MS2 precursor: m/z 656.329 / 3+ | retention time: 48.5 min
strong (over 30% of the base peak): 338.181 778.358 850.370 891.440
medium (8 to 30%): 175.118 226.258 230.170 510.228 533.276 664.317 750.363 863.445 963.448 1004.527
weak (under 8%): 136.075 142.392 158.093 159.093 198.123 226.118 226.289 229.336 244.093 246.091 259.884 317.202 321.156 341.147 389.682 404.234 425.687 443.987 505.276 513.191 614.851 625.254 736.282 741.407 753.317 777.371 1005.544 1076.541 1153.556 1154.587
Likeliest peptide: (tmt)-SSEMNILIPQDGDYR
Confidence in the match: secure, 99%
PTMs: a TMT 6/10/11-plex tag on the N-terminus | Theoretical neutral mass: 1965.9669 Da | Share of listed intensity explained: 90% | Source protein: Adenylyl cyclase-associated protein 2 (CAP2, P40123) | Position in protein: 437-451 | Protein's organism: Homo sapiens | Neutral mass: 1965.965 Da
Fragment ions: 175.118 -> y1, 338.181 -> y2, 510.228 -> y4, 625.254 -> y5, 753.317 -> y6, 850.370 -> y7, 425.687 -> y7^2+, 963.448 -> y8, 1076.541 -> y9, 317.202 -> b1, 404.234 -> b2, 533.276 -> b3, 664.317 -> b4, 778.358 -> b5, 891.440 -> b6, 1004.527 -> b7, 158.093 -> y1-17, 321.156 -> y2-17, 736.282 -> y6-17, 505.276 -> a3, 750.363 -> a5, 863.445 -> a6, 198.123 -> int(PQ-28), 226.118 -> int(PQ), 244.093 -> int(QD), 246.091 -> int(MN), 341.147 -> int(PQD), 513.191 -> int(PQDGD), 136.075 -> Imm-Y, 230.170 -> whole tag

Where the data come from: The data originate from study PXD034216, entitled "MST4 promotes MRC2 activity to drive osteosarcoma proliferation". The sample comes from Homo sapiens. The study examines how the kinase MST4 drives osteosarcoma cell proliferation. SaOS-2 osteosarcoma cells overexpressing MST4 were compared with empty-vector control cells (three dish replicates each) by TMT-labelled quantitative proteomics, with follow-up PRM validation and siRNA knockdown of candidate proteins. Conditions of this sample: strain: SaOS-2; material: osteosarcoma cells; tmt mix: MST4 overexpression and empty vector control, three replicates each. Digest: trypsin. The measurements used Orbitrap Fusion as the mass spectrometer and HCD for fragmentation.